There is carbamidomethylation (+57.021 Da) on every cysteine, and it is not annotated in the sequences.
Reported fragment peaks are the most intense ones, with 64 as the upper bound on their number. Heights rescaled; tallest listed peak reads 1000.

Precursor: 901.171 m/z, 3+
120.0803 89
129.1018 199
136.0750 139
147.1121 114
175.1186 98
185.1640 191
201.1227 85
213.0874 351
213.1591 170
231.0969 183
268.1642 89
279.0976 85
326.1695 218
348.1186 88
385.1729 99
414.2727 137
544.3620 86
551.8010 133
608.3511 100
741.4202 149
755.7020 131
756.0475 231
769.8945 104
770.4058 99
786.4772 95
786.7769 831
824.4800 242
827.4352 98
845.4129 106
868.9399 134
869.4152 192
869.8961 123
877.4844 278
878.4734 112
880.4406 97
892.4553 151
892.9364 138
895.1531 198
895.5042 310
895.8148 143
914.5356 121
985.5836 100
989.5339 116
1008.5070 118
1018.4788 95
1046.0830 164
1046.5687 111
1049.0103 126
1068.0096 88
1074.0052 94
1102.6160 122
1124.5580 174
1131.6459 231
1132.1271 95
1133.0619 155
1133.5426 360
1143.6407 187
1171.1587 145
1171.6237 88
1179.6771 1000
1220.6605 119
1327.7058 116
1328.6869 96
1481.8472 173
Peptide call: ETLPGLLQRPDPGALSAAQLEQLRK
Probability correct: 0.99
PTMs: none; Elemental formula: C118H201N35O37; Calculated monoisotopic mass: 2700.4923 Da; Bond coverage: 12 of 24; Order not shown by the fragments: E1-T2, P4-G5, Q8-D11, P12-L15, S16-A17, L20-E21, Q22-R24
Matched peaks: 147.1121 -> y1 +K, 544.3620 -> y4 +QLR, 786.4772 -> y6 +LE, 914.5356 -> y7 +Q, 985.5836 -> y8 +A, 1143.6407 -> y10 +SA, 1481.8472 -> y14, 741.4202 -> y14²⁺, 989.5339 -> y18²⁺, 1046.0830 -> y19²⁺ +L, 1102.6160 -> y20²⁺ +L, 1179.6771 -> y22²⁺ +PG, 786.7769 -> y22³⁺, 231.0969 -> b2 +ET, 1220.6605 -> b11, 129.1018 -> y1-H2O, 1171.1587 -> y22-NH3²⁺, 213.0874 -> b2-H2O, 326.1695 -> b3-H2O, 895.1531 -> parent-H2O³⁺, 895.5042 -> parent-NH3³⁺, 268.1642 -> LPG internal

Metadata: Sample details: run type: standard. Fragmentation: HCD. No biological sample was used; the peptides were synthesised.